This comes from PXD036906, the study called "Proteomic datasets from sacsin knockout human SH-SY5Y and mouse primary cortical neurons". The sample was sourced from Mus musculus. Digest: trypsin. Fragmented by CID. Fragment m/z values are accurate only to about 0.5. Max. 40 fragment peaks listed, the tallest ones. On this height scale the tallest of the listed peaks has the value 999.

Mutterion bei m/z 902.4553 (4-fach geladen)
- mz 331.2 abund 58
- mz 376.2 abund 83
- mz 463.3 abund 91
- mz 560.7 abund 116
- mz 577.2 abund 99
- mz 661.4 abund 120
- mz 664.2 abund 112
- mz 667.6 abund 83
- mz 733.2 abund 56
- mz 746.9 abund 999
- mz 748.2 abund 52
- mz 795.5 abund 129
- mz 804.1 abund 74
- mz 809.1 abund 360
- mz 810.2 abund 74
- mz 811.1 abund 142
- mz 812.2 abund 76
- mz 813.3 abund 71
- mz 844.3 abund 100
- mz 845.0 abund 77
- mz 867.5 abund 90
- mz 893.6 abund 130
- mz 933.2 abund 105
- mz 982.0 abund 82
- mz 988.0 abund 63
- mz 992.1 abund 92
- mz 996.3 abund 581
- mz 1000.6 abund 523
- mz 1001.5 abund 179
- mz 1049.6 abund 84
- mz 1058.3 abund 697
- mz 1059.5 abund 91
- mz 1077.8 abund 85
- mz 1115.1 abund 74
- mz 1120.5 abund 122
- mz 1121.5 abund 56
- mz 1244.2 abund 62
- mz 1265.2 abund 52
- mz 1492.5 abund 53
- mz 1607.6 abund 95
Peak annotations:
| m/z | ion |
|---|---|
| 376.2 | y1 +K[TMT6plex] |
| 463.3 | y2 +S |
| 577.2 | y3 +N |
| 664.2 | y4 +S |
| 1120.5 | y8 |
| 560.7 | y8^2 |
| 809.1 | y13^2 |
| 1000.6 | y17^2 |
| 1058.3 | y18^2 +D |
| 1115.1 | y19^2 +L |
| 331.2 | b1 +[TMT6plex]-T |
| 733.2 | b5 |
| 1492.5 | b12 |
| 746.9 | b12^2 |
| 1607.6 | b13 +D |
| 996.3 | b17^2 |
| 1244.2 | b22^2 |
| 844.3 | b6-H2O or y14^2 |
| 1121.5 | y8+i |
Proposed peptide: [TMT6plex]-TPSSMENDSSNLDPSQAPSLAQPLVFSNSK[TMT6plex] (confidence 90%)
Theoretical neutral mass: 3605.7925 Da
Error: -0.1 ppm
Intensity explained: 69%
Cleavages seen: 11 of 29
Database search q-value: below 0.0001
Measured neutral mass: 3605.792 Da